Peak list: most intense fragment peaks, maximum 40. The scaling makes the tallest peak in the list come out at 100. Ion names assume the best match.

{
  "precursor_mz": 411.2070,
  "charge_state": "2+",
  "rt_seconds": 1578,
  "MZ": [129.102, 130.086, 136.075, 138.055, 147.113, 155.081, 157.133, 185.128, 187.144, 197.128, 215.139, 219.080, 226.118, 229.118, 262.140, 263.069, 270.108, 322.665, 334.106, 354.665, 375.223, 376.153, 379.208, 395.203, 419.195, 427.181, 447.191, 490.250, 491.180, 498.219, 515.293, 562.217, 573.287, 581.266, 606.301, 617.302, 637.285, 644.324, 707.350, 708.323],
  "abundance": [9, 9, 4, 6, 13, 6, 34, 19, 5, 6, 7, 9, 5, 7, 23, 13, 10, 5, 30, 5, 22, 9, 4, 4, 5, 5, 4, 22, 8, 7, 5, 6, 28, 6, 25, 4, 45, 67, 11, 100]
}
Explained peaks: 147.113 is y1, 262.140 is y2, 375.223 is y3, 490.250 is y4, 637.285 is y5, 708.323 is y6, 354.665 is y6(2+), 185.128 is b2, 447.191 is b4, 129.102 is y1-H2O, 130.086 is y1-NH3, 573.287 is y5-CH4SO, 644.324 is y6-CH4SO, 322.665 is y6-CH4SO(2+), 157.133 is a2, 419.195 is a4, 379.208 is parent-CH4SO(2+), 219.080 is int. AM[Oxidation], 229.118 is int. DL, 263.069 is int. M[Oxidation]D, 334.106 is int. AM[Oxidation]D, 376.153 is int. M[Oxidation]DL, 491.180 is int. M[Oxidation]DLD
Best candidate: IAM[Oxidation]DLDK (99%)
Mods: oxidation on M3 | Precursor error: -0.7 ppm | Matched intensity: 80% | Protein match: Carbamoyl phosphate synthase arginine-specific large chain, chloroplastic (CHLRE_08g358580v5, A0A2K3DGA4) | Species: Chlamydomonas reinhardtii

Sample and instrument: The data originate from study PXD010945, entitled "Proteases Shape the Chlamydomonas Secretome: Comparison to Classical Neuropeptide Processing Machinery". Material from Chlamydomonas reinhardtii was analysed. Sample details: material: soluble secretome of mating gametes; extract: SDS-PAGE gel slice, tryptic digest. The sample was digested using trypsin. Instrument for these spectra: Orbitrap Fusion.